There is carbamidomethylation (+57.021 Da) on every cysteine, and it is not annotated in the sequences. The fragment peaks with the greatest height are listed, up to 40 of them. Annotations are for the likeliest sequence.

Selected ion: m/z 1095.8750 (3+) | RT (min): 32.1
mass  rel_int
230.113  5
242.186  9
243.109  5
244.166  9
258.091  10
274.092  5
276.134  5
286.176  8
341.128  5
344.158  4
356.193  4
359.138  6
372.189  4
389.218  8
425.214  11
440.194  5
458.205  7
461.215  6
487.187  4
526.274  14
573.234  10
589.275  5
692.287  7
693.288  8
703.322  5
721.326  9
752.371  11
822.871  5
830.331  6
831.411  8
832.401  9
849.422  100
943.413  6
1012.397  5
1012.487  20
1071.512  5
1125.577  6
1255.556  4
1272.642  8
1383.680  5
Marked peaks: 389.218 is y3 +QNK; 526.274 is y4 +H; 752.371 is y6 +PE; 849.422 is y7 +P; 425.214 is y7^2+; 1012.487 is y8 +Y; 1125.577 is y9 +L; 1272.642 is y10 +F; 242.186 is b2 +LK; 1071.512 is b9; 372.189 is y3-17; 831.411 is y7-18; 832.401 is y7-17; 1383.680 is y11-17; 230.113 is int. TQ; 243.109 is int. QN; 258.091 is int. PC; 276.134 is int. QF; 341.128 is int. PCT-18; 344.158 is int. NTQ; 356.193 is int. QNI; 359.138 is int. PCT; 458.205 is int. PCTV; 461.215 is int. PPEH; 573.234 is int. PCTVD; 589.275 is int. PPEHQ; 703.322 is int. PPEHQN
Peptide call: LKPCTVDEQLMNTQNIQFLYPPEHQNK
Estimated confidence: 90%
Theoretical neutral mass: 3284.5958 Da
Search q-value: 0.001
Measured neutral mass: 3284.603 Da
Cleavage: one end was not made by the enzyme
Order not shown by the fragments: L1-K2, P3-Q9, L10-Q17, P22-E23, Q25-K27

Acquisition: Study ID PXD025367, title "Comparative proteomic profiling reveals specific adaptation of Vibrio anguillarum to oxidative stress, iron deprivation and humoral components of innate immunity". Protease for the digest: trypsin. Spectra from Q Exactive, fragmentation method HCD.